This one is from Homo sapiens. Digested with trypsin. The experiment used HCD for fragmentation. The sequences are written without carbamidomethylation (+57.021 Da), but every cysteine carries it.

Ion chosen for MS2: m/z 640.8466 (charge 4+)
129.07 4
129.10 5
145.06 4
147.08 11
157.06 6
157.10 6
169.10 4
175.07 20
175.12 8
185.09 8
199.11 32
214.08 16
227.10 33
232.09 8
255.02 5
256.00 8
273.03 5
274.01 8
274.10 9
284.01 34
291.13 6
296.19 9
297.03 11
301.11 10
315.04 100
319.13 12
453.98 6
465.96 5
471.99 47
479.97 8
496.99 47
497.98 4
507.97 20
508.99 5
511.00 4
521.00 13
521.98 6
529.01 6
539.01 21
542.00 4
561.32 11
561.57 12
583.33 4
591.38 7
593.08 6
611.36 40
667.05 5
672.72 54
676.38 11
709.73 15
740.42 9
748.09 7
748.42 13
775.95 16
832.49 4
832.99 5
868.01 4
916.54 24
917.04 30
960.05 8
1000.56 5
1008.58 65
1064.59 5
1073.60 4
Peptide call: SSGSPEPSPAIAKAKEFVADIFRR (99%)
PTMs: none | Chemical formula: C114H182N32O35 | Calculated mass: 2559.3445 Da | Error: +5.0 ppm | Bonds covered: 13 of 23 | Protein's organism: Homo sapiens | Neutral mass: 2559.357 Da | Order not fixed by the main ion series: P5-E6, A14-D20, I21-R23
What each peak is:
147.08 a2
157.06 b2-18
175.07 b2
175.12 y1
214.08 b3-18
232.09 b3
291.13 a4
296.19 y4^2+
301.11 b4-18
319.13 b4
591.38 y4
611.36 y16^3+
672.72 y18^3+
676.38 y11^2+
740.42 y12^2+
748.09 y20^3+
748.42 y20^3+ M+1
775.95 y13^2+
832.49 y14^2+
832.99 y14^2+ M+1
868.01 y15^2+
916.54 y16^2+
917.04 y16^2+ M+1
960.05 y17^2+
1008.58 y18^2+
1064.59 y19-17^2+